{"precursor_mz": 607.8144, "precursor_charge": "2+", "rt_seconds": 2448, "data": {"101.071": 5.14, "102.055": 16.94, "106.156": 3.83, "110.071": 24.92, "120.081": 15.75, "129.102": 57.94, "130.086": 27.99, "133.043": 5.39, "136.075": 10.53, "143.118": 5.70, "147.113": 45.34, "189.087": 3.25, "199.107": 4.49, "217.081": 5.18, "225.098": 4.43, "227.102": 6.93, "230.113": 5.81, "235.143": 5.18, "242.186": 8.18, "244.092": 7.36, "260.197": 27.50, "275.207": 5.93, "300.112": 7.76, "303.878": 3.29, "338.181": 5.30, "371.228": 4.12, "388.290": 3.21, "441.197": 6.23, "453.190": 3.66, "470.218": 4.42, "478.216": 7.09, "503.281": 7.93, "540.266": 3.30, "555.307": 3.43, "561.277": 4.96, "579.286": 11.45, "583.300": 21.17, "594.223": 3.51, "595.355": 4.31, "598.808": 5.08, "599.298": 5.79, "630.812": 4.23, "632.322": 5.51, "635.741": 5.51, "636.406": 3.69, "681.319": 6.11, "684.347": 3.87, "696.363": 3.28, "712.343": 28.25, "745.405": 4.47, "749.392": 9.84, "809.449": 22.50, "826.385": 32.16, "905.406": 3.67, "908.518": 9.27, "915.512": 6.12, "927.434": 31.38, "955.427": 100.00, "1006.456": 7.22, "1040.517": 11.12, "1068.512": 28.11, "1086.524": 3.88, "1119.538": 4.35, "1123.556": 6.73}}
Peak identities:
- y1, 147.113
- y2, 260.197
- y4, 503.281
- y5, 632.322
- y6, 745.405
- y8, 915.512
- b2, 300.112
- b4, 470.218
- b5, 583.300
- b6, 712.343
- b7, 826.385
- b8, 955.427
- b8++, 478.216
- b9, 1068.512
- y1-H2O, 129.102
- y1-NH3, 130.086
- y2-H2O, 242.186
- y3-H2O, 371.228
- b4-NH3, 453.190
- a5, 555.307
- a6, 684.347
- a8, 927.434
- a9, 1040.517
- precursor-H2O++, 598.808
- precursor-NH3++, 599.298
- EN internal, 244.092
- imm. E, 102.055
What it could be: {"C[Pyro-carbamidomethyl]RGLLENELK": "75%"}

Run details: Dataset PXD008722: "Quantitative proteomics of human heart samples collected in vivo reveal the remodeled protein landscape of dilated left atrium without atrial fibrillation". Origin (species): Homo sapiens. Peptides were produced with trypsin as the protease. Acquisition: HCD on Q Exactive.